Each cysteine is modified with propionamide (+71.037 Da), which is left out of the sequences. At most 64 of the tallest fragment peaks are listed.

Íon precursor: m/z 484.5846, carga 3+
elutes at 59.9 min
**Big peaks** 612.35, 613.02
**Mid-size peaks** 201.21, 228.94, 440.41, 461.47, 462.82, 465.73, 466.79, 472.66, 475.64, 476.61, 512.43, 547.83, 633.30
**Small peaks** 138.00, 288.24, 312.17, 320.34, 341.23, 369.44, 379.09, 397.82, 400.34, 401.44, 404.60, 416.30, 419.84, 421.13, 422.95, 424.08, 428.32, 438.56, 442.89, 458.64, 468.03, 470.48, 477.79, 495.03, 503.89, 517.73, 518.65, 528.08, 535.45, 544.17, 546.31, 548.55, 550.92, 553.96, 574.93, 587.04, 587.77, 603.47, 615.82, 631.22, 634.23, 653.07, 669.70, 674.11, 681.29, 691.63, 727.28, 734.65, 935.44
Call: DLEAVYKDGSNLK (high)
Modifications: none
Chemical formula: C63H102N16O23
Mass error: +1.1 ppm
Bonds covered: 6 of 12
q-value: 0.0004
Protein: Alcohol dehydrogenase (CPZ25_001295, A0A4P9C3V7)
Identified fragments:
461.47 → y4
633.30 → y6 +DG
462.82 → y8++ +YK
512.43 → y9++ +V
547.83 → y10++ +A
612.35 → y11++ +E
228.94 → b2 +DL
440.41 → y12-H2O+++
201.21 → a2
634.23 → y6 isotope

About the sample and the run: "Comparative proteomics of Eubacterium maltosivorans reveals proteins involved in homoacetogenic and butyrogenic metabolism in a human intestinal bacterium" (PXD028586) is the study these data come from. Sample species: Eubacterium maltosivorans. Cells harvested at late exponential phase; in-stage-tip preparation with DTT reduction, acrylamide alkylation, on-tip trypsin digestion on C18 membranes; nanoLC-MS/MS on an LTQ-Orbitrap XL. Sample conditions: material: cells; time: late exponential phase. The digestion used trypsin. Fragmentation mode: CID. MS2 resolution: low (0.5 m/z tolerance).